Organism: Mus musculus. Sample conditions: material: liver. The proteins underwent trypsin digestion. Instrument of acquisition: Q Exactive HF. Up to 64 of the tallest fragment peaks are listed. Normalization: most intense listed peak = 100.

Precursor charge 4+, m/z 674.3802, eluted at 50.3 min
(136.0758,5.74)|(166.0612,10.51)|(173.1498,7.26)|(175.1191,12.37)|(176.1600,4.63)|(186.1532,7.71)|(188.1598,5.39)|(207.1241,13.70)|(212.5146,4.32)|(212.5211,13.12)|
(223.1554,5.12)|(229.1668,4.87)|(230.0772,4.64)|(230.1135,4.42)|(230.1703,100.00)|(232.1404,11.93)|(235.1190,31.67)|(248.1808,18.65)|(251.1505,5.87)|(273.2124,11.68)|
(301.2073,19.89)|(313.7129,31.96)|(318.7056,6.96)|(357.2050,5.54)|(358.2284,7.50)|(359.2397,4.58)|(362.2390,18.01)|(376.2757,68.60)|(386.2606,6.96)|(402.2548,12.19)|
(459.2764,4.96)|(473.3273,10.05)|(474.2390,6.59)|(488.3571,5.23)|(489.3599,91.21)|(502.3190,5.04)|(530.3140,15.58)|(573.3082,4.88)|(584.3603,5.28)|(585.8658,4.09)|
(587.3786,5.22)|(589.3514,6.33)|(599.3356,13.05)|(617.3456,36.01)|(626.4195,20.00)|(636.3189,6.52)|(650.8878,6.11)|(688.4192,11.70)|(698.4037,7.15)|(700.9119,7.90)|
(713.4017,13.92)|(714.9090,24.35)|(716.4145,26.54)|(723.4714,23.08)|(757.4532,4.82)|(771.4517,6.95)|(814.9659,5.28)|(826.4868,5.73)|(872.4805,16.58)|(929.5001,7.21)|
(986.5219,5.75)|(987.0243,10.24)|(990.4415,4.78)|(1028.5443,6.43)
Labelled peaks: y1+ +K[TMT6plex] (376.28), y2+ +L (489.36), y3+ +H (626.42), y3++ (313.71), y4+ +P (723.47), y4++ (362.24), b1+ +[TMT6plex]-A (301.21), b2+ +T (402.25), b3+ +Q (530.31), b4+ +S (617.35), b5+ +V (716.41), b7++ +PK[TMT6plex] (585.87), b9++ +EE (714.91), b10++ +I (771.45), b11++ +S (814.97), b12++ +D (872.48), b13++ +N (929.50), b14++ +N (986.52), b4-H2O+ (599.34), b5-H2O+ (698.40), a1+ (273.21), a3+ (502.32), a4+ (589.35), a5+ (688.42), internal PH-CO (207.12), internal HL-CO (223.16), internal DN (230.08), internal TQ (230.11), internal PH (235.12), internal HL (251.15), internal PK[TMT6plex]E (584.36), internal PK[TMT6plex]EE (713.40), internal PK[TMT6plex]EEI (826.49), intact tag (230.17), b14++ iso1 (987.02)
Interpretation: [TMT6plex]-ATQSVPK[TMT6plex]EEISDNNPHLK[TMT6plex] (prob. 99%)
Modified residues: a TMT 6/10/11-plex tag on the N-terminus, a TMT 6/10/11-plex tag on K7 and a TMT 6/10/11-plex tag on K18 | Chemical formula: C109[13C]12H199N28[15N]3O37 | Error: -1.5 ppm | Intensity explained: 77% | Bonds covered: 15 of 17 | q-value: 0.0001 | From protein: GrpE protein homolog (Grpel1, Q3UTB8) | Species: Mus musculus